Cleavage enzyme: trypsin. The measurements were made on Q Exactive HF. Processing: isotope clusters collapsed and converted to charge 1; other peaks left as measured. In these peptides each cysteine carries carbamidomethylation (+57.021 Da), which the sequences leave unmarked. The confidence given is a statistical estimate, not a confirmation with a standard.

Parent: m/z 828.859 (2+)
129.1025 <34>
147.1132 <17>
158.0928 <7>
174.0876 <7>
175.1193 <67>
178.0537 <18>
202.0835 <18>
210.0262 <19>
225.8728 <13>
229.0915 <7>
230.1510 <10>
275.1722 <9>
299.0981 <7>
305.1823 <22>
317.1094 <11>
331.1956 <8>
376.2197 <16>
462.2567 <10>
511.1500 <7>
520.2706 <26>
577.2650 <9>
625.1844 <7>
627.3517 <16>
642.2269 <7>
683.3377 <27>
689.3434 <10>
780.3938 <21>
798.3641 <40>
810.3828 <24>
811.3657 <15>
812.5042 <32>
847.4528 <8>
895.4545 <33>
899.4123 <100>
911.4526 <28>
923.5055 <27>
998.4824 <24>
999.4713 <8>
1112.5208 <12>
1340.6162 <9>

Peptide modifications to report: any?
Modifications to report: none.

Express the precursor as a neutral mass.
It is 1655.703 Da, since (m/z − 1.00728) × 2 gives that value.

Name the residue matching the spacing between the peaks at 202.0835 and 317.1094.
Difference 115.0259, in line with aspartate (D) (residue mass 115.0269).

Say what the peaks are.
147.1132 = y1; 305.1823 = y3; 520.2706 = y5; 683.3377 = y6; 798.3641 = y7; 899.4123 = y8; 998.4824 = y9; 1112.5208 = y10; 1340.6162 = y12; 202.0835 = b2; 317.1094 = b3; 129.1025 = y1-H2O; 299.0981 = b3-H2O; 174.0876 = a2; 229.0915 = int NN

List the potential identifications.
NSDNNNVTDYSQSAK
Assignment confidence: 99%
Other candidates: none in contention

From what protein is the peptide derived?
Chromatin structure-remodeling complex protein RSC30 (RSC30, P38781, Saccharomyces cerevisiae), residues 805 to 819; number of other genes with the same peptide: 1.

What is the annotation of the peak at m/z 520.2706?
m/z 520.2706 is labelled y5, which refers to the last 5 residues (SQSAK), charge 1+.